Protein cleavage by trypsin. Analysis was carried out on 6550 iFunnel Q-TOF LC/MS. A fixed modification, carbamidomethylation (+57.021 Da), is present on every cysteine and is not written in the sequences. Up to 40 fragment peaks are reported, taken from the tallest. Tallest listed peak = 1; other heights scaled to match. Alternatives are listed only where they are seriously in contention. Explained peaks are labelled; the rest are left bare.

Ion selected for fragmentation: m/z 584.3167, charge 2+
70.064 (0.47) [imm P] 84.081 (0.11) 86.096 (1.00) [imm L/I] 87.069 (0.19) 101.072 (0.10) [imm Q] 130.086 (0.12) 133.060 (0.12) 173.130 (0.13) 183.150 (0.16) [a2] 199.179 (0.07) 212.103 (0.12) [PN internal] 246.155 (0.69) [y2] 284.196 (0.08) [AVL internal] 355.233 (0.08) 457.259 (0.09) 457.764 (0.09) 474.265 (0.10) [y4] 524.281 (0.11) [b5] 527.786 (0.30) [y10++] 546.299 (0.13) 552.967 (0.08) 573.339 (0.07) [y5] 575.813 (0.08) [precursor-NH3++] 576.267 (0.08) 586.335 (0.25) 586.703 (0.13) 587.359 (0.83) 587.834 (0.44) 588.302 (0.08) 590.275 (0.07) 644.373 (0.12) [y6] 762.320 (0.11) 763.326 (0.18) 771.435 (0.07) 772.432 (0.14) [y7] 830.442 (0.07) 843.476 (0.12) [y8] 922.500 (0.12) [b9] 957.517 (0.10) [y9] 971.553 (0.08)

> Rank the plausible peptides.
LPNAQAVLDAR
Confidence: good, 90%

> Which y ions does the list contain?
y2, y4, y5, y6, y7, y8, y9 and y10.

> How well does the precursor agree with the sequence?
From the calculated m/z, 584.3277, an error of -18.8 ppm follows.